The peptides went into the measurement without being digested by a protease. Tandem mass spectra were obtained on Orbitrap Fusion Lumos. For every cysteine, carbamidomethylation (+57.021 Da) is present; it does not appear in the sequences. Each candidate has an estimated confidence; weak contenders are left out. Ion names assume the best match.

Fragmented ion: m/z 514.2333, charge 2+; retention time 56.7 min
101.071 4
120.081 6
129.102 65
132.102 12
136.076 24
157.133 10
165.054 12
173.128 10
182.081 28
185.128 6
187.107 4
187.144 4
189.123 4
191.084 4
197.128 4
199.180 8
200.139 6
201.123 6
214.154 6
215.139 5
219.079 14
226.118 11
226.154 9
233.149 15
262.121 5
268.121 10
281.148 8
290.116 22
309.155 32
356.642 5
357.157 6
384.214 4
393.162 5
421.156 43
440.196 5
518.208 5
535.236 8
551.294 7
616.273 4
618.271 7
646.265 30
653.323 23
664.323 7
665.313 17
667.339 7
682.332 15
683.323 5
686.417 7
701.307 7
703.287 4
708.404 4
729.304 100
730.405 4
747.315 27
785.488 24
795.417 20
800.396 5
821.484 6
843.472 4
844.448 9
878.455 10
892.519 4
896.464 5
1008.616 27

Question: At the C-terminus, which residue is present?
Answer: Y (tyrosine).

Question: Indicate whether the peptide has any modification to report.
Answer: Yes, it has oxidation on M1.

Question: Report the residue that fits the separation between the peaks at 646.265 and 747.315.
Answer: Taking the difference yields 101.050, in agreement with threonine (T), residue mass 101.048.

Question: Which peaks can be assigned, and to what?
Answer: 101.071 -> Q immonium; 136.076 -> Y immonium; 182.081 -> y1; 191.084 -> a2; 219.079 -> b2; 226.118 -> b3-CH4SO; 262.121 -> a3; 281.148 -> y2; 290.116 -> b3; 357.157 -> b4-CH4SO; 393.162 -> a4; 421.156 -> b4; 518.208 -> b5; 618.271 -> a6; 646.265 -> b6; 729.304 -> b7-H2O; 747.315 -> b7

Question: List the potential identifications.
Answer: M(+15.99)AAMPQTVY (0.99)

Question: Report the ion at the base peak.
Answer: The ion b7-H2O accounts for m/z 729.304: the first 7 residues (MAAMPQT), charge 1+ after loss of water.